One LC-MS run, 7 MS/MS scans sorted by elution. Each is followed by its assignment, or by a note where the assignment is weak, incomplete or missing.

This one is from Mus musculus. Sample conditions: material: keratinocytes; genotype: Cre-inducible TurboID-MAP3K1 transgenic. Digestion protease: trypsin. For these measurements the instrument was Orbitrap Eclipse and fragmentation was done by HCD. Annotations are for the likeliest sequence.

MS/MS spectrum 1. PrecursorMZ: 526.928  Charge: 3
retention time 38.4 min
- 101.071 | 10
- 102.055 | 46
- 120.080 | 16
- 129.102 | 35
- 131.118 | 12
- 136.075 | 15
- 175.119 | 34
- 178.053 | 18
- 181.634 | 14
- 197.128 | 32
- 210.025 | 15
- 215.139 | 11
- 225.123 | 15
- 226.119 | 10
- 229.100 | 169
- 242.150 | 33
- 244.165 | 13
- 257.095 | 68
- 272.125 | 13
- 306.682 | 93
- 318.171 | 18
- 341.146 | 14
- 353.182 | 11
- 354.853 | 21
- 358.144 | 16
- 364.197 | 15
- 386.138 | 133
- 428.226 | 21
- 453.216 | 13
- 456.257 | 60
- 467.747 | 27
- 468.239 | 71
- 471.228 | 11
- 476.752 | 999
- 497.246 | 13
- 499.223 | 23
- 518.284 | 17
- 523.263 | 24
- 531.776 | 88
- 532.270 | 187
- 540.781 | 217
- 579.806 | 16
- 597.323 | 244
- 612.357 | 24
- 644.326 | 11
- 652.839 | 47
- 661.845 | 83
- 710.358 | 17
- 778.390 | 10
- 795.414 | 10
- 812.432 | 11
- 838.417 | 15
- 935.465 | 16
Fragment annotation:
| m/z | ion |
|---|---|
| 175.12 | y1 |
| 456.26 | y4 |
| 612.36 | y5 |
| 306.68 | y5 2+ |
| 364.20 | y6 2+ |
| 428.23 | y7 2+ |
| 476.75 | y8 2+ |
| 540.78 | y9 2+ |
| 597.32 | y10 2+ |
| 661.85 | y11 2+ |
| 257.10 | b2 |
| 386.14 | b3 |
| 499.22 | b4 |
| 710.36 | y6-NH3 |
| 838.42 | y7-NH3 |
| 935.47 | y8-NH3 |
| 467.75 | y8-H2O 2+ |
| 468.24 | y8-NH3 2+ |
| 531.78 | y9-H2O 2+ |
| 532.27 | y9-NH3 2+ |
| 652.84 | y11-H2O 2+ |
| 229.10 | a2 |
| 358.14 | a3 |
| 471.23 | a4 |
| 226.12 | internal QP |
| 242.15 | internal LQ |
| 341.15 | internal PQD |
| 497.25 | internal PQDR |
| 101.07 | Imm-Q |
| 102.06 | Imm-E |
Proposed peptide: C[Pyro-carbamidomethyl]LELQPQDRPPSR
Estimated confidence: leaning
Measured neutral mass: 1577.762 Da

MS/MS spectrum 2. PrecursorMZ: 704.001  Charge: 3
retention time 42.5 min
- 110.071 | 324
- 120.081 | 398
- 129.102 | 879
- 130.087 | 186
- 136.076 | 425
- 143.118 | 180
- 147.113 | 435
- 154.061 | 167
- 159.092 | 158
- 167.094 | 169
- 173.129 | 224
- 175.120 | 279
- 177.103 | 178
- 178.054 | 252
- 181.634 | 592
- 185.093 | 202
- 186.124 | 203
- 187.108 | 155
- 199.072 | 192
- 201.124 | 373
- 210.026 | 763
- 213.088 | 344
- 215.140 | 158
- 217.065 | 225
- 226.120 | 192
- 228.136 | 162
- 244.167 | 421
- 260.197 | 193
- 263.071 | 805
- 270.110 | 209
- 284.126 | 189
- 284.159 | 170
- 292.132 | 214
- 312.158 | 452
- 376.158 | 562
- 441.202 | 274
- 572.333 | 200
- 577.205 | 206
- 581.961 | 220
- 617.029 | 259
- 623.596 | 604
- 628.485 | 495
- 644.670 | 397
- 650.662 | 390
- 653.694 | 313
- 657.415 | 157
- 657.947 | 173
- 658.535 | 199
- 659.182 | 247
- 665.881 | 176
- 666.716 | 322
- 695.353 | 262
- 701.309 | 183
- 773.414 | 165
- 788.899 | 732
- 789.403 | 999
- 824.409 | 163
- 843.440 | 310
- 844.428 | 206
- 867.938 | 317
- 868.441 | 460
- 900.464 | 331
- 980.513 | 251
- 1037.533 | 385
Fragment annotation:
| m/z | ion |
|---|---|
| 147.11 | y1 |
| 260.20 | y2 |
| 843.44 | y6 |
| 900.46 | y7 |
| 1037.53 | y8 |
| 788.90 | y13 2+ |
| 824.41 | y14 2+ |
| 867.94 | y15 2+ |
| 263.07 | b2 |
| 376.16 | b3 |
| 129.10 | y1-H2O |
| 130.09 | y1-NH3 |
| 199.07 | b2-CH4SO |
| 312.16 | b3-CH4SO |
| 284.13 | internal APD |
| 441.20 | internal PDVE |
| 110.07 | Imm-H |
| 159.09 | Imm-W |
| 789.40 | y13 2+ isotope |
| 868.44 | y15 2+ isotope |
Proposed peptide: M[Oxidation]DISAPDVEVHGPE[Carbamidomethyl]WNLK
Estimated confidence: leaning
Measured neutral mass: 2108.981 Da

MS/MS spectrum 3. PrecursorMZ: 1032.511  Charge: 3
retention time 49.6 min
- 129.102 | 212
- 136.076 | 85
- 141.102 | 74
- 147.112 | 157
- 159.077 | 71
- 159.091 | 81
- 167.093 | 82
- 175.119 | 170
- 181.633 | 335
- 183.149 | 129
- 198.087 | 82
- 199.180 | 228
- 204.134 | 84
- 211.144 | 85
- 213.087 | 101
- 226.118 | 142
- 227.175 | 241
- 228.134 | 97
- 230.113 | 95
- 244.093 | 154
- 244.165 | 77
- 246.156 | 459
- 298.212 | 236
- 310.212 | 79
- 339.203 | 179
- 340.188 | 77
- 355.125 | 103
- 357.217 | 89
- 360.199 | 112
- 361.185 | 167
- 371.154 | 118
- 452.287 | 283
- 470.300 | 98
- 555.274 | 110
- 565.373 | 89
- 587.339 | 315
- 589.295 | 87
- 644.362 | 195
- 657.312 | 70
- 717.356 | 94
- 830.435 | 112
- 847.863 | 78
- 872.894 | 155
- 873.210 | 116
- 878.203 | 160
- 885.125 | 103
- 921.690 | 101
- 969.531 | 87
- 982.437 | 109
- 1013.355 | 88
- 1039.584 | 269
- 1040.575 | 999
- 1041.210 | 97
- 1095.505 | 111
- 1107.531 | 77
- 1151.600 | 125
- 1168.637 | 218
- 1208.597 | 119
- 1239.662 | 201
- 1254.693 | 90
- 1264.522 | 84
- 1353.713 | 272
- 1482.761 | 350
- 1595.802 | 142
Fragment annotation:
| m/z | ion |
|---|---|
| 147.11 | y1 |
| 587.34 | y5 |
| 1254.69 | y12 |
| 1095.51 | b10 |
| 1208.60 | b11 |
| 129.10 | y1-H2O |
Proposed peptide: NADLH[Carbamidomethyl]SGTELIVDNSM[Oxidation]APASDLALPLETK
Estimated confidence: doubtful
Could also be: NADLHSGTE[Carbamidomethyl]LIVDNSM[Oxidation]APASDLALPLETK - doubtful; NAD[Carbamidomethyl]LHSGTELIVDNSM[Oxidation]APASDLALPLETK - doubtful
Measured neutral mass: 3094.511 Da

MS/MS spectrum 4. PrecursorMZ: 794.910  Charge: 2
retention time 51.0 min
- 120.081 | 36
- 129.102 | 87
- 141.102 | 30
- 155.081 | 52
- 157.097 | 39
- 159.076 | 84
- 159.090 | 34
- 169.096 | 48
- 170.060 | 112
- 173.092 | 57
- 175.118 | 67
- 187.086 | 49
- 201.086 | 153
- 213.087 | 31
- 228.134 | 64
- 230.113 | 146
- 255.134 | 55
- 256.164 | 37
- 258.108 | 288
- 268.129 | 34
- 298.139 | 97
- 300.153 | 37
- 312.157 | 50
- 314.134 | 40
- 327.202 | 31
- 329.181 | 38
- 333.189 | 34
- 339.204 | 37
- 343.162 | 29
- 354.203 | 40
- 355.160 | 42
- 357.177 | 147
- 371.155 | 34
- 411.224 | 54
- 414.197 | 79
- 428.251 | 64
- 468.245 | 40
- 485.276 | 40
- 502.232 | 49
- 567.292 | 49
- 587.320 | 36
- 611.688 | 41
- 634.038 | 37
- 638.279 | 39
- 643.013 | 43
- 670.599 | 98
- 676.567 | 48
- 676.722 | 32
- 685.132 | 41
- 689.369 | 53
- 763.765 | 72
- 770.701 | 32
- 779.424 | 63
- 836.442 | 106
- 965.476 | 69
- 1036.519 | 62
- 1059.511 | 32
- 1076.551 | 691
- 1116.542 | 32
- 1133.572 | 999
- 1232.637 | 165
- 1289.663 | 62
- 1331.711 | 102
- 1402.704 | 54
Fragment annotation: -
Proposed peptide: unknown
Measured neutral mass: 1587.805 Da

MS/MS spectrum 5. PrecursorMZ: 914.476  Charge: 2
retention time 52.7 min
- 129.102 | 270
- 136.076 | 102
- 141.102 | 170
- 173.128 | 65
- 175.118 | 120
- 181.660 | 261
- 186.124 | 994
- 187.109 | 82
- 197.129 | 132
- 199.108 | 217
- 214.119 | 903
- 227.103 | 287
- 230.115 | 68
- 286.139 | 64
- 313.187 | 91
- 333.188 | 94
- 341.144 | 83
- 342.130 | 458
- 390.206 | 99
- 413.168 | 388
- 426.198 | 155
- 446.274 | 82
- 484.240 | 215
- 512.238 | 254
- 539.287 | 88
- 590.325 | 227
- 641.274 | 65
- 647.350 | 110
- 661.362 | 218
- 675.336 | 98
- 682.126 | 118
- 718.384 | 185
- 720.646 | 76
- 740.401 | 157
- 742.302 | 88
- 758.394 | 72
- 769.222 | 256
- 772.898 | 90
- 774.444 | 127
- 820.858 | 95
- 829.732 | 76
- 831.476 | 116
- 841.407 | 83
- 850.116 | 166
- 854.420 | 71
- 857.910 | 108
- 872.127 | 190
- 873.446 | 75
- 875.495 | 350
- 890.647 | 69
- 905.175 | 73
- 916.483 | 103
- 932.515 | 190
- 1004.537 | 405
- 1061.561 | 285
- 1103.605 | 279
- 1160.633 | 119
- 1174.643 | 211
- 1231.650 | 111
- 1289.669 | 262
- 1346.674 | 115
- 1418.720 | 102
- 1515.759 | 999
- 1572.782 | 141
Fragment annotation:
| m/z | ion |
|---|---|
| 175.12 | y1 |
| 333.19 | y3 |
| 446.27 | y4 |
| 590.33 | y6 |
| 661.36 | y7 |
| 774.44 | y8 |
| 875.50 | y9 |
| 1004.54 | y10 |
| 1103.61 | y11 |
| 1174.64 | y12 |
| 1289.67 | y13 |
| 1418.72 | y14 |
| 1515.76 | y15 |
| 758.39 | y15 2+ |
| 214.12 | b2 |
| 313.19 | b3 |
| 539.29 | b5 |
| 186.12 | a2 |
| 197.13 | internal VP |
| 199.11 | internal PE-CO |
| 227.10 | internal PE |
| 286.14 | internal DAV |
| 342.13 | internal PED |
| 413.17 | internal PEDA |
| 512.24 | internal PEDAV |
| 641.27 | internal PEDAVE |
Proposed peptide: [Carbamidomethyl]-GVVPEDAVETLAGSLGTR
Estimated confidence: leaning
Measured neutral mass: 1826.937 Da

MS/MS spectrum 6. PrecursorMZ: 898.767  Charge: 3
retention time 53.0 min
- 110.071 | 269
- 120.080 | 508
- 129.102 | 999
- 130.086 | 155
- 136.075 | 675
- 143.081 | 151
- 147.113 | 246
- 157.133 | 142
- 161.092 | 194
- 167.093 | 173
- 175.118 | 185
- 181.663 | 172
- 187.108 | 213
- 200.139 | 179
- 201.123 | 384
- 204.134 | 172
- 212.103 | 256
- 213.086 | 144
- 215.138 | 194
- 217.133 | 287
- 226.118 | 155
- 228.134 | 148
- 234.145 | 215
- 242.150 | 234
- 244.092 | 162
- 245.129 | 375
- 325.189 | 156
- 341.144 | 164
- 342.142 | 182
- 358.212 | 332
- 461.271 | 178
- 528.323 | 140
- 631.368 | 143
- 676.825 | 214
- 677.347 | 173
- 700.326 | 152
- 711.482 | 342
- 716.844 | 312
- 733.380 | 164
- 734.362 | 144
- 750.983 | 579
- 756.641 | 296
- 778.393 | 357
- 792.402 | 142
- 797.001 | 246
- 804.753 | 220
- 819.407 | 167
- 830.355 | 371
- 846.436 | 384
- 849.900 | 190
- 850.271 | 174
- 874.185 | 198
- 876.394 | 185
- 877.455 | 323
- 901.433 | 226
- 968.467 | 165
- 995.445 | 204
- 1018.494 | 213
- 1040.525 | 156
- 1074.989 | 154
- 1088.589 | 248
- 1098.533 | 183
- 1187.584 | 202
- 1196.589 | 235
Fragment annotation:
| m/z | ion |
|---|---|
| 147.11 | y1 |
| 234.15 | y2 |
| 461.27 | y4 |
| 677.35 | y6 |
| 778.39 | y7 |
| 877.46 | y8 |
| 1040.53 | y9 |
| 876.39 | y15 2+ |
| 1196.59 | y21 2+ |
| 129.10 | y1-H2O |
| 130.09 | y1-NH3 |
| 1187.58 | y21-H2O 2+ |
| 161.09 | a2 |
| 358.21 | internal PFL |
| 110.07 | Imm-H |
| 120.08 | Imm-F |
| 136.08 | Imm-Y |
Proposed peptide: TSNPFLVAIH[Carbamidomethyl]DSEADYVTTDNLSK
Estimated confidence: doubtful
Could also be: TSNPFLVAIHDSE[Carbamidomethyl]ADYVTTDNLSK - doubtful; TSNPFLVAIHD[Carbamidomethyl]SEADYVTTDNLSK - doubtful; TSNPFLVAIHDSEAD[Carbamidomethyl]YVTTDNLSK - doubtful
Measured neutral mass: 2693.279 Da

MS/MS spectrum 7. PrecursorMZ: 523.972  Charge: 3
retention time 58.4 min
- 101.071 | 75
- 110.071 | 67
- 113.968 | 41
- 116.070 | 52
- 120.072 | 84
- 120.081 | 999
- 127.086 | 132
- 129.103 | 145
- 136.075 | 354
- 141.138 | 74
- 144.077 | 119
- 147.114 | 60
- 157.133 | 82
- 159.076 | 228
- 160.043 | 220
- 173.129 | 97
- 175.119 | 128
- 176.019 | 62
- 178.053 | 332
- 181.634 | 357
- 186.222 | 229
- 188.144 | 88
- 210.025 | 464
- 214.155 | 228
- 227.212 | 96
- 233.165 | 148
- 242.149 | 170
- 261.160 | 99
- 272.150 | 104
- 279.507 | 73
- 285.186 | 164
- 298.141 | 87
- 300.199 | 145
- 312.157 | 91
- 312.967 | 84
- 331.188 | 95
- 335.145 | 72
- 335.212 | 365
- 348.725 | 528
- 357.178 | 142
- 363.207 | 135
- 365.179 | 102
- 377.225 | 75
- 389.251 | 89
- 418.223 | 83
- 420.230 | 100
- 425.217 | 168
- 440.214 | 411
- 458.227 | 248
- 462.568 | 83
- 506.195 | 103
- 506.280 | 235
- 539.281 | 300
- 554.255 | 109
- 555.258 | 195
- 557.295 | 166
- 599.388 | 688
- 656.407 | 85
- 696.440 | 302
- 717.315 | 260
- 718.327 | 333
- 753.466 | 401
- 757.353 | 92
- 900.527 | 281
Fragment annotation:
| m/z | ion |
|---|---|
| 175.12 | y1 |
| 389.25 | y3 |
| 599.39 | y5 |
| 300.20 | y5 2+ |
| 696.44 | y6 |
| 348.73 | y6 2+ |
| 753.47 | y7 |
| 900.53 | y8 |
| 242.15 | b2 |
| 357.18 | b3 |
| 458.23 | b4 |
| 557.30 | b5 |
| 440.21 | b4-H2O |
| 539.28 | b5-H2O |
| 101.07 | a1 |
| 214.16 | a2 |
| 233.17 | internal LF-CO |
| 261.16 | internal LF |
| 120.08 | Imm-F |
Proposed peptide: [Carbamidomethyl]-ALDTVLFGPPLLTR
Estimated confidence: leaning
Measured neutral mass: 1568.894 Da